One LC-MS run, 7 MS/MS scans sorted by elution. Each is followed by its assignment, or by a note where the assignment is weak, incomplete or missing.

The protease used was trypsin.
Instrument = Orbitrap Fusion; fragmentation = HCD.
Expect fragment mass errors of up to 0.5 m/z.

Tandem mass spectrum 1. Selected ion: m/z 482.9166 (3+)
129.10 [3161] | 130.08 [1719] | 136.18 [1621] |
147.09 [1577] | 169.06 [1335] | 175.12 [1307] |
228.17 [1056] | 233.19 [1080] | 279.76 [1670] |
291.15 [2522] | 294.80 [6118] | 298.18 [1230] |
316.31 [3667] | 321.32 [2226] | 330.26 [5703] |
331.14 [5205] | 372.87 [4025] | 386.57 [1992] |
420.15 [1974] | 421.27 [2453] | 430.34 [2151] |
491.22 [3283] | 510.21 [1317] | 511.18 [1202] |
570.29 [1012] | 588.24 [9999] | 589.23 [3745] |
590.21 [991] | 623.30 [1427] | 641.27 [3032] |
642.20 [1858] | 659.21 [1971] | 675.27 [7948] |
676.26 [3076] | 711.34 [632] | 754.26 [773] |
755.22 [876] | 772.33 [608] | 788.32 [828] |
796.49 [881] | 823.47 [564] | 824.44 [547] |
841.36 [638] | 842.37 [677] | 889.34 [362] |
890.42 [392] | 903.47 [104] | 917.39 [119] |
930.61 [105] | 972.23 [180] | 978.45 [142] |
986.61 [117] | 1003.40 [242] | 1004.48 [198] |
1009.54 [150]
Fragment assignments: 147.09 y1 +K | 291.15 y3 +GS | 420.15 y4 +E | 491.22 y5 +A | 588.24 y6 +P | 294.80 y6(2+) | 675.27 y7 +S | 788.32 y8 +L | 889.34 y9 +T | 1003.40 y10 +N | 175.12 b1 +(carb)-M | 279.76 b4(2+) +RLN | 659.21 b5 +T | 330.26 b5(2+) | 772.33 b6 +L | 430.34 b7(2+) +S | 129.10 y1-18 | 641.27 b5-18 | 841.36 b7-18 | 842.37 b7-17 | 421.27 b7-18(2+) | 589.23 y6 iso1 | 676.26 y7 iso1
Putative peptide: (carb)-MRLNTLSPAEGSK 80%

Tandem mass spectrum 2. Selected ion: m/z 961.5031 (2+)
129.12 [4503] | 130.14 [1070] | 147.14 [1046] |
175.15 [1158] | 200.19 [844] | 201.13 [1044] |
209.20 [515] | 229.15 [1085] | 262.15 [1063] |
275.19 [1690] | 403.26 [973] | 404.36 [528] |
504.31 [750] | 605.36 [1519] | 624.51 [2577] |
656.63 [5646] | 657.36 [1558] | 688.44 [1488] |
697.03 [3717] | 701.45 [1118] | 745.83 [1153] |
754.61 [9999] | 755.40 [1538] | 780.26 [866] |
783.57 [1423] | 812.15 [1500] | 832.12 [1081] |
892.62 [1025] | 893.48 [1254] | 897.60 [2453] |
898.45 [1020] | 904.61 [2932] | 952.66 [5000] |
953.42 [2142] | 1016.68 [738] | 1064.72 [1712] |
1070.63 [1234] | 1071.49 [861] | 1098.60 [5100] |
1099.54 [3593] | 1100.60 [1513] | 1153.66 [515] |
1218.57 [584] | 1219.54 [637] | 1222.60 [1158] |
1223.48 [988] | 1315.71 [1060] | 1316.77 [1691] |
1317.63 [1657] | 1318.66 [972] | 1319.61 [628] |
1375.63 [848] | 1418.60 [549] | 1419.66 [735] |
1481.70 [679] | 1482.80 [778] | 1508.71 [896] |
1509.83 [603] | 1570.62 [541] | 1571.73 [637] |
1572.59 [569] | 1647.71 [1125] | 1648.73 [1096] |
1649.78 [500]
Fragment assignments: 147.14 y1 +K | 275.19 y2 +K | 403.26 y4 +GA | 504.31 y5 +T | 605.36 y6 +T | 1016.68 y10 | 697.03 y13(2+) +GYR | 754.61 y14(2+) +D | 812.15 y15(2+) +N(deam) | 229.15 b2 +DL | 1218.57 b11 | 1418.60 b13 +VT | 1647.71 b16 +TGA | 129.12 y1-18 | 201.13 a2 | 952.66 p-18(2+) | 1648.73 b16 iso1
Putative peptide: DLAN(deam)DGYRAIQVTTGAKK 80%; DLANDGYRAIQ(deam)VTTGAKK 5%

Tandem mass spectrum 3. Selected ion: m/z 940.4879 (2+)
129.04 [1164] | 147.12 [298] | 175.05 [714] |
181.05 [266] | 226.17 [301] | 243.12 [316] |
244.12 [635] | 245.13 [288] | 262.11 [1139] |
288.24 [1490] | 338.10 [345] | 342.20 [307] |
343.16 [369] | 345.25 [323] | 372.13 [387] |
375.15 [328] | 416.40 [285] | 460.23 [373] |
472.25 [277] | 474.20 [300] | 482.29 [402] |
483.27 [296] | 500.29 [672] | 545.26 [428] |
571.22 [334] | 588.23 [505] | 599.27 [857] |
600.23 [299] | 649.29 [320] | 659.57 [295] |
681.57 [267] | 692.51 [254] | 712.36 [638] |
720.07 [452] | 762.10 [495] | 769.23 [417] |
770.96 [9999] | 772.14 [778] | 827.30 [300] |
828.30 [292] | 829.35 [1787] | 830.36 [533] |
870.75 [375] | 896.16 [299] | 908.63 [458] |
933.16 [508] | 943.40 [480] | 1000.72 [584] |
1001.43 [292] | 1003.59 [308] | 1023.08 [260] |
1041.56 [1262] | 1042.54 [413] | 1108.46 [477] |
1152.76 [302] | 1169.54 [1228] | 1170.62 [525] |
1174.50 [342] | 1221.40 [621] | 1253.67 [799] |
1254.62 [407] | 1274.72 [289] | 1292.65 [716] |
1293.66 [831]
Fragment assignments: 147.12 y1 +K | 343.16 y3 +PV | 1108.46 y10 | 1292.65 y12 +AL | 262.11 b2 +NM(ox) | 375.15 b3 +I | 588.23 b5 +NV | 1001.43 b9 | 129.04 y1-18 | 1274.72 y12-18 | 244.12 b2-18 | 472.25 b4-17 | 571.22 b5-17 | 1041.56 b10-17 | 1042.54 b10-17 iso1
Putative peptide: NM(ox)INVALNN(deam)GTLQHPVK 75%; NM(ox)INVALN(deam)NGTLQHPVK 15%

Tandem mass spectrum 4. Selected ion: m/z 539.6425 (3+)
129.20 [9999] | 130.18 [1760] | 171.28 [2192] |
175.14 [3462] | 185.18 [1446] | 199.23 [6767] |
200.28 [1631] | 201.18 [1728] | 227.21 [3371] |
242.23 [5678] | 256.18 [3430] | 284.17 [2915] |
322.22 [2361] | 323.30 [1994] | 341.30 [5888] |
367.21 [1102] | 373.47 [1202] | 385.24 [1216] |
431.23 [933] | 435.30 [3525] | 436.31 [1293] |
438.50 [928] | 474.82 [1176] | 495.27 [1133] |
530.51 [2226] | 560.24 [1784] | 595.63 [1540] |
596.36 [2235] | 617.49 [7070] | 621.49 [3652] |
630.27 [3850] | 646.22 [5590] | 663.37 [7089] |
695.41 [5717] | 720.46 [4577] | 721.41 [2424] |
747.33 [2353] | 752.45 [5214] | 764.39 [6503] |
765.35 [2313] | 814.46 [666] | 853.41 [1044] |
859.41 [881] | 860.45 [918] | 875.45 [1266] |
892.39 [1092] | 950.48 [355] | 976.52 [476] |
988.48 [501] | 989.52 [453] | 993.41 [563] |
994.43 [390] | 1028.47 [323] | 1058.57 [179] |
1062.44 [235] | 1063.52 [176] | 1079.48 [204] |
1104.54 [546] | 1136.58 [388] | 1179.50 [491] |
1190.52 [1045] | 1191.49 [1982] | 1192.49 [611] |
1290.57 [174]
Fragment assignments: 175.14 y1 +R | 322.22 y2 +F | 435.30 y3 +L | 663.37 y5 +GK(carb) | 764.39 y6 +T | 892.39 y7 +Q | 1179.50 y10 +GET | 752.45 y13(2+) +KVP | 242.23 b2 +LK | 341.30 b3 +V | 171.28 b3(2+) | 495.27 b5 +PG | 853.41 b8 +ETQ | 976.52 y8-17 | 1104.54 y9-18 | 596.36 a6 | 436.31 y3 iso1 | 765.35 y6 iso1
Putative peptide: LKVPGETQTGK(carb)LFR 90%

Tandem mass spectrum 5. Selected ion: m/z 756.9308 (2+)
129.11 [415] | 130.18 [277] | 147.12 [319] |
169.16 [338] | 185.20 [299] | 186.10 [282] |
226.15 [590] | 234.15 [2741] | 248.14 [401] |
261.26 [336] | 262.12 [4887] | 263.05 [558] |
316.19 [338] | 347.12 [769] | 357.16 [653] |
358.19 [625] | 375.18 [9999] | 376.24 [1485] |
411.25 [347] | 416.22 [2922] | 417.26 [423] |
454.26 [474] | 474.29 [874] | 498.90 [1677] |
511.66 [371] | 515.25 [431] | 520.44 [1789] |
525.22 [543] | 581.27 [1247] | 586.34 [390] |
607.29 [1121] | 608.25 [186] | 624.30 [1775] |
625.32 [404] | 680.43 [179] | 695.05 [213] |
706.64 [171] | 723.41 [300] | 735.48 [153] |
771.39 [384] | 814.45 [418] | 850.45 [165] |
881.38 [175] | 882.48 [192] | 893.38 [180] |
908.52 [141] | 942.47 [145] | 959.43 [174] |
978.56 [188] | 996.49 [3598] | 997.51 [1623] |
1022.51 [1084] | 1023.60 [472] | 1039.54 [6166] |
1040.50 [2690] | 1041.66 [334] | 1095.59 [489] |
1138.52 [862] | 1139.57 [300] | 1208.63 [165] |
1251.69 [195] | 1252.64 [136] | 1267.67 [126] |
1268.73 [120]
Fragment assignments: 147.12 y1 +K | 248.14 y2 +T | 416.22 y4 +PA | 515.25 y5 +V | 586.34 y6 +A | 814.45 y8 +GK(carb) | 1039.54 y10 +PQ | 520.44 y10(2+) | 1138.52 y11 +V | 262.12 b2 +NF | 375.18 b3 +L | 474.29 b4 +V | 129.11 y1-18 | 1022.51 y10-17 | 357.16 b3-18 | 624.30 b12-18(2+) | 234.15 a2 | 347.12 a3 | 376.24 b3 iso1 | 417.26 y4 iso1 | 1023.60 y10-17 iso1 | 1040.50 y10 iso1 | 1139.57 y11 iso1
Putative peptide: NFLVPQGK(carb)AVPATK 90%

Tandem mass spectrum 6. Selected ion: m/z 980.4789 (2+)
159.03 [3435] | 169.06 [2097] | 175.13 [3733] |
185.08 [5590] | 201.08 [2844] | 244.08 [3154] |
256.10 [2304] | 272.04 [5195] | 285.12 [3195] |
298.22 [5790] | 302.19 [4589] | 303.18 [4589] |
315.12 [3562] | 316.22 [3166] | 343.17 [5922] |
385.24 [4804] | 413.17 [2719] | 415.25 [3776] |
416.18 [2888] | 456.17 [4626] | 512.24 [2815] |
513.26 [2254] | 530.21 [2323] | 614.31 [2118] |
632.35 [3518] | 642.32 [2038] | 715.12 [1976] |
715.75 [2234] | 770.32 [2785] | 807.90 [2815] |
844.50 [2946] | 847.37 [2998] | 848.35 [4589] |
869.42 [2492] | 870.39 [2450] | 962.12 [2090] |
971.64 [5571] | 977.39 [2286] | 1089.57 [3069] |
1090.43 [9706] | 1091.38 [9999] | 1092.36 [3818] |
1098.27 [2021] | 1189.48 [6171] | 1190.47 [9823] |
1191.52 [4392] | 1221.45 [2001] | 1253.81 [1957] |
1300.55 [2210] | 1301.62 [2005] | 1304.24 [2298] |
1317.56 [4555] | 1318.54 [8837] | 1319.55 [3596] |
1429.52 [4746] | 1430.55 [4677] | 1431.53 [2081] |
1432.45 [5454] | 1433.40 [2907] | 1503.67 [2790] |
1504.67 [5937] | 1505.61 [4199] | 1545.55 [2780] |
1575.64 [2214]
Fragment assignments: 175.13 y1 +R | 303.18 y3 +GA | 416.18 y4 +I | 848.35 y8 | 977.39 y9 +E | 1091.38 y10 +N | 1190.47 y11 +V | 1318.54 y12 +Q | 1504.67 y13 +W | 1575.64 y14 +A | 185.08 b2 +IA | 385.24 b4 +EA | 456.17 b5 +A | 642.32 b6 +W | 770.32 b7 +Q | 869.42 b8 +V | 1300.55 b12 | 1429.52 b13 +E | 285.12 y3-18 | 614.31 a6 | 971.64 p-18(2+) | 159.03 imm W | 1092.36 y10 iso1 | 1191.52 y11 iso1 | 1301.62 b12 iso1 | 1319.55 y12 iso1 | 1430.55 b13 iso1 | 1505.61 y13 iso1
Putative peptide: IAEAAWQVNESTEN(deam)IGAR 30%; IAEAAWQVN(deam)ESTENIGAR 15%

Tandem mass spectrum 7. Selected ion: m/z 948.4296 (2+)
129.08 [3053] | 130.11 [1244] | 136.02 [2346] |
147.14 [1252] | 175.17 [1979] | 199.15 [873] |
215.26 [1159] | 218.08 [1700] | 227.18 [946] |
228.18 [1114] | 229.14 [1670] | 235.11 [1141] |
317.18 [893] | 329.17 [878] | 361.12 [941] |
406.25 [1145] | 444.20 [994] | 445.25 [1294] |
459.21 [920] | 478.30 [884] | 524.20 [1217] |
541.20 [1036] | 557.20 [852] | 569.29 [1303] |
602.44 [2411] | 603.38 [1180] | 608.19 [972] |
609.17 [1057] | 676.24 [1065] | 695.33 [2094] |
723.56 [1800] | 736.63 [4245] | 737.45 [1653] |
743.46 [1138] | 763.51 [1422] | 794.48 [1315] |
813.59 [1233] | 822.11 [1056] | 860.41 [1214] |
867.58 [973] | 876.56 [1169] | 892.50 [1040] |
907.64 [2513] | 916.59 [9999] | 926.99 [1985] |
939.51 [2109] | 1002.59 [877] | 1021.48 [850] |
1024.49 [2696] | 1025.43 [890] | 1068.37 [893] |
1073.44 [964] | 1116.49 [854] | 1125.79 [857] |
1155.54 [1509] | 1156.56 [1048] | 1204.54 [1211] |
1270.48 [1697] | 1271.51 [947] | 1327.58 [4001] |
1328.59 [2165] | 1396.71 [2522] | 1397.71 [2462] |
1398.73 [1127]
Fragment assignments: 147.14 y1 +K | 218.08 y2 +A | 317.18 y3 +V | 445.25 y4 +Q | 695.33 y6 +SY | 794.48 y7 +V | 1024.49 y9 +TE | 1155.54 y10 +M | 1327.58 y12 +GN(deam) | 235.11 b2 +FS | 406.25 b4 +GN | 569.29 b5 +Y | 129.08 y1-18 | 608.19 b6-18 | 609.17 b6-17 | 541.20 a5 | 1270.48 y11 or b12-18 | 939.51 p-18(2+) | 136.02 imm Y | 1025.43 y9 iso1 | 1156.56 y10 iso1 | 1328.59 y12 iso1
Putative peptide: FSGNYGN(deam)MTEVSYQVAK 95%